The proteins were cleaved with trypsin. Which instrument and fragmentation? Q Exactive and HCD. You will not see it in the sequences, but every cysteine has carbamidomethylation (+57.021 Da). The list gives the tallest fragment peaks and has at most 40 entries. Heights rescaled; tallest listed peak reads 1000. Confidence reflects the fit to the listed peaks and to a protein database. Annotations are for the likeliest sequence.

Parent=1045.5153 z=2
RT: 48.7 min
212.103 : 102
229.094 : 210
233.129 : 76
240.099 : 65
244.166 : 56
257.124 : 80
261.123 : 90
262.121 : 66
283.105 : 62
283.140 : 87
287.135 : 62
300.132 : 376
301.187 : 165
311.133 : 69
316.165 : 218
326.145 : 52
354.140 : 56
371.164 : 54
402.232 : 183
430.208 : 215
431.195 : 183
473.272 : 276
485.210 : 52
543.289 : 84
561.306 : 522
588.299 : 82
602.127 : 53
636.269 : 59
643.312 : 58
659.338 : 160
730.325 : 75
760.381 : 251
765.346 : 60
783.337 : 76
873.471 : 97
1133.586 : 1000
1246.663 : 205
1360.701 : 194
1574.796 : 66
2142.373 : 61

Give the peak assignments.
y2 +PK: 244.166
y3 +G: 301.187
y4 +T: 402.232
y5 +A: 473.272
y6 +D: 588.299
y7 +A: 659.338
y8 +T: 760.381
y9 +I: 873.471
y11 +PY: 1133.586
y12 +L: 1246.663
y13 +N: 1360.701
y15 +DV: 1574.796
b3 +SAQ: 287.135
b7: 730.325
int. PY-28: 233.129
int. QQ: 257.124
int. PY: 261.123

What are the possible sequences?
{"SAQQTDVNLPYITADATGPK": "highly likely"}

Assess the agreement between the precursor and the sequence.
From the calculated m/z, 1045.5237, an error of -8.0 ppm follows.